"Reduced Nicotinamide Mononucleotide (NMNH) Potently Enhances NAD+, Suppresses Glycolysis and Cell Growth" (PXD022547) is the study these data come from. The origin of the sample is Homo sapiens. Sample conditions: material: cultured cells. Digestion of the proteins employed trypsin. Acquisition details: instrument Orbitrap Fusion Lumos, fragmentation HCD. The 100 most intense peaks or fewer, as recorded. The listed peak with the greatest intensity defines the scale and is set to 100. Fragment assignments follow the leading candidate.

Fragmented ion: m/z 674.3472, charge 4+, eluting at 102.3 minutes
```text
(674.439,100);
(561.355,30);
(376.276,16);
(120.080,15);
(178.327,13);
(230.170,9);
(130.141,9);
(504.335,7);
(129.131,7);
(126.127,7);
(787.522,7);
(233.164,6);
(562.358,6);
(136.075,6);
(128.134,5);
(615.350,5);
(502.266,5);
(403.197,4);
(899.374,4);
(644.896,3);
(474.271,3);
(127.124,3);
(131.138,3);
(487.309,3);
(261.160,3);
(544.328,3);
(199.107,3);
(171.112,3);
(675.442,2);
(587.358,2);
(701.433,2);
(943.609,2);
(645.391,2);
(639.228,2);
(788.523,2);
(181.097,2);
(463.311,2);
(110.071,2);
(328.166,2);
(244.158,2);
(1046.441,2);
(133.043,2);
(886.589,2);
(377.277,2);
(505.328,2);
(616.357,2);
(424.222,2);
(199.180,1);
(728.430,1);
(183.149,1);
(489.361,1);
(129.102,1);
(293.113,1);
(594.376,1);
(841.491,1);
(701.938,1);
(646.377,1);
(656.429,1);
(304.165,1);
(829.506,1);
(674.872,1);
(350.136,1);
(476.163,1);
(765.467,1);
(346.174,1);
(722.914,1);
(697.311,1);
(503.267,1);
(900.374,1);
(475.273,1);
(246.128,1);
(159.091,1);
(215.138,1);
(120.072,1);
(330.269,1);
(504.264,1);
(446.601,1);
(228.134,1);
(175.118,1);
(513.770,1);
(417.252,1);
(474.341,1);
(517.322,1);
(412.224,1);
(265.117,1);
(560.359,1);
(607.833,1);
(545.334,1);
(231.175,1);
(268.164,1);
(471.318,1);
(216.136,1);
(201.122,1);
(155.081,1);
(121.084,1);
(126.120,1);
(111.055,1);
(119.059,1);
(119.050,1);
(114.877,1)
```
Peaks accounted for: 120.080 (immonium F); 121.084 (immonium F M+1); 126.120 (tag reporter); 126.127 (tag reporter); 127.124 (tag reporter); 128.134 (tag reporter); 129.131 (tag reporter); 130.141 (tag reporter); 131.138 (tag reporter); 133.043 (immonium C(cam)); 136.075 (immonium Y); 171.112 (int(IG)); 181.097 (int(PT-H2O)); 199.107 (int(PT)); 230.170 (cleaved tag); 231.175 (cleaved tag M+1); 233.164 (a2); 244.158 (y2-NH3^2); 261.160 (b2); 265.117 (int(YE-CO)); 293.113 (int(YE)); 304.165 (int(FGV)); 328.166 (int(PTF-H2O)); 346.174 (int(PTF)); 350.136 (int(YEG)); 376.276 (y1); 377.277 (y1 M+1); 403.197 (int(PTFG)); 417.252 (int(FGVI)); 424.222 (b3); 487.309 (y2-NH3); 502.266 (int(PTFGV)); 503.267 (int(PTFGV) M+1); 504.335 (y2); 544.328 (y3-NH3); 545.334 (y3-NH3 M+1); 561.355 (y3); 562.358 (y3 M+1); 587.358 (y9-H2O^2); 615.350 (int(PTFGVI)); 616.357 (int(PTFGVI) M+1); 644.896 (y10^2); 656.429 (y4-H2O); 697.311 (b6); 701.433 (y11^2); 701.938 (y11^2 M+1); 787.522 (y5); 788.523 (y5 M+1); 886.589 (y6); 899.374 (b8); 900.374 (b8 M+1); 943.609 (y7); 1046.441 (b9)
Proposed sequence: FIYEGSSDFSC(cam)LPTFGVIIGQK(tmt) 99%
Formula: C122[13C]4H189N26[15N]O36S
Bonds covered: 13 of 21
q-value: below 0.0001
Protein: Peroxisomal multifunctional enzyme type 2 (HSD17B4, P51659)
Protein's organism: Homo sapiens
Observed mass: 2693.360 Da